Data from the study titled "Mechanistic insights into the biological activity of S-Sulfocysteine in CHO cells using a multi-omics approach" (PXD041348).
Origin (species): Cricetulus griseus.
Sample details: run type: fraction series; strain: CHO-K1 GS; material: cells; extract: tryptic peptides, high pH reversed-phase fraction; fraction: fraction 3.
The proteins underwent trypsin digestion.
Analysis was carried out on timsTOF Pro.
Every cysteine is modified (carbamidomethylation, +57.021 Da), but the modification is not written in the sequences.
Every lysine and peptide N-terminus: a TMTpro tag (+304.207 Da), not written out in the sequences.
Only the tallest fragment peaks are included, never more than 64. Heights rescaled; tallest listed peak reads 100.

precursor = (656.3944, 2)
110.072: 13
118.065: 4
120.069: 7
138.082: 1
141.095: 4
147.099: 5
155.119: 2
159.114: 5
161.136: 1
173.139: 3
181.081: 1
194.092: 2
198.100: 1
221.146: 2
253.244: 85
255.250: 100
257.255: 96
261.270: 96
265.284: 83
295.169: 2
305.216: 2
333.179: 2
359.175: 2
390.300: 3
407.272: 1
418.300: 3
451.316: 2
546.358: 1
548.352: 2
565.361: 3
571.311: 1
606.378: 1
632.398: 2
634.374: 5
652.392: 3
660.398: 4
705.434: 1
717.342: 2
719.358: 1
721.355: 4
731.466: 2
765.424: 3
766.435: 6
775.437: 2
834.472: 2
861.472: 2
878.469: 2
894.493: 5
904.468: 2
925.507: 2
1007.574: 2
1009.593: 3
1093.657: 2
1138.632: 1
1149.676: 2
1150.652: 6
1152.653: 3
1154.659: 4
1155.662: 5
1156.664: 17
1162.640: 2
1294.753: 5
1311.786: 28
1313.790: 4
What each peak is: 305.216 is cleaved tag, 390.300 is a(1)+, 418.300 is b(1)+, 451.316 is y(1)+, 546.358 is b(2)+, 632.398 is a(3)+, 652.392 is y(4)+, 660.398 is b(3)+, 766.435 is y(5)+, 861.472 is b(6)+, 894.493 is y(6)+, 1311.786 is precursor+
Rank 1: LQNGGSK [50%]
Precursor neutral mass: 1310.774 Da